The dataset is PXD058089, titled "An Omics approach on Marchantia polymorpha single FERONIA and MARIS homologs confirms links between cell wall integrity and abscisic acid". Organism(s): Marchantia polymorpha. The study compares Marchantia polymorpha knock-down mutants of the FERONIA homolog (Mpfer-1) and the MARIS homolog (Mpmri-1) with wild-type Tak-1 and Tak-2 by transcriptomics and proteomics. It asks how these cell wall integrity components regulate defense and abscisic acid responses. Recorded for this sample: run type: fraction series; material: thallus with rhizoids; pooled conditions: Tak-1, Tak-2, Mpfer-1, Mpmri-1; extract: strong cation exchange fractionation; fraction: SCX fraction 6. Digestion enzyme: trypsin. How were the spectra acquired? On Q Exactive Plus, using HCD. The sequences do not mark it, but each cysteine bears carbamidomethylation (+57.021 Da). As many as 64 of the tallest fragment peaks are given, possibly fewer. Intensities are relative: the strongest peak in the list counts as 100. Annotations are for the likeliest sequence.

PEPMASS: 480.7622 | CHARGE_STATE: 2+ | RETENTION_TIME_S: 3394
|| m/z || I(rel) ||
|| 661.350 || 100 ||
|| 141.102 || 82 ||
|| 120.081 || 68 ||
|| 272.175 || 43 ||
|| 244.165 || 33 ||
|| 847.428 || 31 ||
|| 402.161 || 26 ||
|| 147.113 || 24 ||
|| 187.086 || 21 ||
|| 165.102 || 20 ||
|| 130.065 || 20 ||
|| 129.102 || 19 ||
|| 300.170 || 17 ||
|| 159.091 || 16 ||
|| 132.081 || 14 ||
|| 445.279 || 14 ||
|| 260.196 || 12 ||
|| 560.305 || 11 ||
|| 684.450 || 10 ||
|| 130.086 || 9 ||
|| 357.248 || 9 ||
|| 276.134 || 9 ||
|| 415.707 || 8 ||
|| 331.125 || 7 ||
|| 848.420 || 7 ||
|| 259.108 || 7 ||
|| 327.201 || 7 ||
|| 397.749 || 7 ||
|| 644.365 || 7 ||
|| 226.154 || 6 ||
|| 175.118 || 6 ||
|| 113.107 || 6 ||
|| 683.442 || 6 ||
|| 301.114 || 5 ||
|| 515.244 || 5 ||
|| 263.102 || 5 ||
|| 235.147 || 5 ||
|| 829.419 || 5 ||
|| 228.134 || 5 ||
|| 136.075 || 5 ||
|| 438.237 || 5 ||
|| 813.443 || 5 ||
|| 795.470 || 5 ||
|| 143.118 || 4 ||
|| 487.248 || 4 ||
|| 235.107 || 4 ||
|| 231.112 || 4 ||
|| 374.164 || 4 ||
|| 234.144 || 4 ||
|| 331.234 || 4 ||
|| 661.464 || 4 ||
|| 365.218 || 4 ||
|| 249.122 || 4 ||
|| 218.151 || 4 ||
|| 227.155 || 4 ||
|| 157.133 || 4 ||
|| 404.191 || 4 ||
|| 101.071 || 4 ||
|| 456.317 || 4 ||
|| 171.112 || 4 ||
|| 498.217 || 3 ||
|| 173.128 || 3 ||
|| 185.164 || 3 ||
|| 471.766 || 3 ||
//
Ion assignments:
- y1, 147.113
- y2, 260.196
- y3, 331.234
- y4, 445.279
- y5, 560.305
- y6, 661.350
- y7, 847.428
- b2, 300.170
- y1-H2O, 129.102
- y1-NH3, 130.086
- y7-H2O, 829.419
- y7-NH3 2+, 415.707
- a2, 272.175
- int. DNA, 301.114
- int. TDN, 331.125
- int. TDNA, 402.161
- imm. W, 159.091
Ranked matches:
1) LWTDNALK, 99%
Modifications: none
Calculated mass: 959.5076 Da
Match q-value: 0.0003
From protein: 4-alpha-glucanotransferase (AXG93_1175s1080, A0A176VMC8)